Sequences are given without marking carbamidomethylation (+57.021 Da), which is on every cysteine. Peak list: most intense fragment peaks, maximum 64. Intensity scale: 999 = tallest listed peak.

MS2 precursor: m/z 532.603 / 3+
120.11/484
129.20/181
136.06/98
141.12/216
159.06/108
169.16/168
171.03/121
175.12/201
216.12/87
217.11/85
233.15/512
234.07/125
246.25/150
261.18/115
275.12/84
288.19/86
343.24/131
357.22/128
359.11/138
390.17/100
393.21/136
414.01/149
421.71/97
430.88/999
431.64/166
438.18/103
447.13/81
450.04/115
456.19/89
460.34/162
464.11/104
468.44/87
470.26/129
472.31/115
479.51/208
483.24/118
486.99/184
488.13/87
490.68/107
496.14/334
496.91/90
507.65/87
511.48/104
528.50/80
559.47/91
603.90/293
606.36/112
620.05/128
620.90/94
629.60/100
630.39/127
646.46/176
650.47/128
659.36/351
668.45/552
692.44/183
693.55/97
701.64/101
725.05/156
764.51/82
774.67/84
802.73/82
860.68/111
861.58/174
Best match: FLETDESQSVGQKK, very high, 99%
Mods: none; Share of listed intensity explained: 35%; Observed mass: 1594.787 Da; Residues whose order the peaks leave open: T4-D5, S7-Q8, G11-Q12
Fragment annotation: 120.11 [imm. F] | 233.15 [a2] | 261.18 [b2] | 275.12 [y2] | 390.17 [b3] | 460.34 [y4] | 496.14 [y9^2+] | 559.47 [y5] | 603.90 [y11^2+] | 606.36 [b5] | 646.46 [y6] | 659.36 [y12-H2O^2+] | 668.45 [y12^2+] | 725.05 [y13^2+] | 861.58 [y8]

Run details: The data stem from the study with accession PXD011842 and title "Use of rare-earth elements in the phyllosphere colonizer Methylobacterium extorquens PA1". Species of origin: Methylorubrum extorquens PA1. The digesting enzyme was trypsin. Data were collected with HCD fragmentation on Orbitrap Fusion. Fragments were measured at unit resolution, so match them within 0.5 m/z.